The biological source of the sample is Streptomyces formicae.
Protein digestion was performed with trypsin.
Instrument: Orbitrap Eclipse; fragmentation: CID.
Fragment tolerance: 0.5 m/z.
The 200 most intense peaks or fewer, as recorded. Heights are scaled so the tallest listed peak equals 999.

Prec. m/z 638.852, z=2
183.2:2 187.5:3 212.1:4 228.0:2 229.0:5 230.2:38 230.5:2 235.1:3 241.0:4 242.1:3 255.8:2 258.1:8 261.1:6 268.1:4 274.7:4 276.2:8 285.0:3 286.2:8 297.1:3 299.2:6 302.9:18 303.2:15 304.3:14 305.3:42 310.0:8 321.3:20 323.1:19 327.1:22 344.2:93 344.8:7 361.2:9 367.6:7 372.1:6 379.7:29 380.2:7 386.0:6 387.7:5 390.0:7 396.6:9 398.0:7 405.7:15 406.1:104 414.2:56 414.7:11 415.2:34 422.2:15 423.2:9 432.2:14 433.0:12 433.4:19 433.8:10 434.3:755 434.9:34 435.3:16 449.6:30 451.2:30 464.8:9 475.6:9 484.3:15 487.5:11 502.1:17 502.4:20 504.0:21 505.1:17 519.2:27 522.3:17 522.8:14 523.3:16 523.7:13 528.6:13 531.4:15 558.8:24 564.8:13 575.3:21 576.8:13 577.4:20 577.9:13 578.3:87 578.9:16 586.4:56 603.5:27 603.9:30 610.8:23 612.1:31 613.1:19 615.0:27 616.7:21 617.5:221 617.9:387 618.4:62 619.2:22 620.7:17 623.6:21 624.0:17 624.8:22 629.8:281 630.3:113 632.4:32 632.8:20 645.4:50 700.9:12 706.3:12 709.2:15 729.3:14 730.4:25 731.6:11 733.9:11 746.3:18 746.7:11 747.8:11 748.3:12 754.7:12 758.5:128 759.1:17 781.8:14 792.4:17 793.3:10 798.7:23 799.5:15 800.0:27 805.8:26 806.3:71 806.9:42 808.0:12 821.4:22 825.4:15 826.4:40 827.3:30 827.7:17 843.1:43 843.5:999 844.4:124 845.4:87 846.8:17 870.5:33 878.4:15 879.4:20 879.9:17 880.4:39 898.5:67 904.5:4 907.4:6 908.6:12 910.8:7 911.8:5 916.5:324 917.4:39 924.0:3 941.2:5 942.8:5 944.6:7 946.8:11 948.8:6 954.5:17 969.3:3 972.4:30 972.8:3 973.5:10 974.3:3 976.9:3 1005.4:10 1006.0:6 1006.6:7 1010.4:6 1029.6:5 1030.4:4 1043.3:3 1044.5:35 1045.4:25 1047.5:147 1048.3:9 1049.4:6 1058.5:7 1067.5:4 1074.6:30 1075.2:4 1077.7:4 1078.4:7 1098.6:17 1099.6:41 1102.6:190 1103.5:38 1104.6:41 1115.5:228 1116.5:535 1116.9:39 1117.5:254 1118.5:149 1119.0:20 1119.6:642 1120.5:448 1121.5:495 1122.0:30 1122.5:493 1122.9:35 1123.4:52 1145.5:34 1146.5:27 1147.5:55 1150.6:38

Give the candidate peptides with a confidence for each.
(tmtpro)-EPNISAWR
Chance of being right: 0.99
Alternatives: n/a

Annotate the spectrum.
344.2: y2-NH3, 406.1: a1, 414.2: y3-H2O, 434.3: b1, 519.2: y4, 617.5: a3, 629.8: p-H2O++, 632.4: y5, 645.4: b3, 730.4: a4, 758.5: b4, 826.4: y7-NH3, 843.5: y7, 844.4: y7 isotope, 898.5: b6-H2O, 916.5: b6, 917.4: b6 isotope, 1074.6: a7, 1102.6: b7, 1103.5: b7 isotope

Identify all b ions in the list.
b1, b3, b4, b6 and b7.

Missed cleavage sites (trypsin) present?
No missed sites.

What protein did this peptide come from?
phospholipase C (KY5_5660, A0A291QGJ5), residues 459 to 466.

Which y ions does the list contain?
y4, y5 and y7.